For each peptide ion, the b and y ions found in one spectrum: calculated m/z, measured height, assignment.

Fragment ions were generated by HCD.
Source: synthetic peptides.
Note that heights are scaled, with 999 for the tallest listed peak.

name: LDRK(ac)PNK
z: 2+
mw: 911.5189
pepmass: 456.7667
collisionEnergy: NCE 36
m_z: [147.11, 229.12, 261.16, 278.17, 326.69, 342.71, 358.21, 385.22, 400.22, 528.31, 555.32, 684.42, 766.42, 799.44]
h: [809, 80, 230, 290, 80, 250, 240, 879, 260, 210, 999, 100, 689, 450]
assignment: ["y1", "b2", "y2", "b4++", "b5++", "y5++", "y3", "b3", "y6++", "y4", "b4", "y5", "b6", "y6"]

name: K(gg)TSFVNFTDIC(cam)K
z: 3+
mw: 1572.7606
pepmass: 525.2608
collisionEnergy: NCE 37
m_z: [147.11, 307.14, 344.19, 396.21, 420.23, 431.22, 469.74, 535.25, 578.29, 636.30, 677.36, 783.37, 791.40, 897.41]
h: [210, 999, 90, 20, 330, 180, 20, 480, 539, 430, 180, 140, 100, 90]
assignment: ["y1", "y2", "b2", "b6++", "y3", "b3", "b7++", "y4", "b4", "y5", "b5", "y6", "b6", "y7"]

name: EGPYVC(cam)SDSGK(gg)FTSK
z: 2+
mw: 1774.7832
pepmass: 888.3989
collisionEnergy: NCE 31
m_z: [147.11, 187.07, 234.14, 284.12, 335.19, 447.19, 482.26, 546.26, 615.77, 665.31, 724.40, 781.42, 795.37, 823.88, 868.45, 983.48, 1070.51, 1230.54, 1329.61, 1492.67]
h: [40, 30, 90, 60, 90, 100, 150, 110, 30, 40, 50, 80, 250, 30, 220, 160, 390, 999, 300, 50]
assignment: ["y1", "b2", "y2", "b3", "y3", "b4", "y4", "b5", "y10++", "y11++", "y5", "y6", "y13++", "y14++", "y7", "y8", "y9", "y10", "y11", "y12"]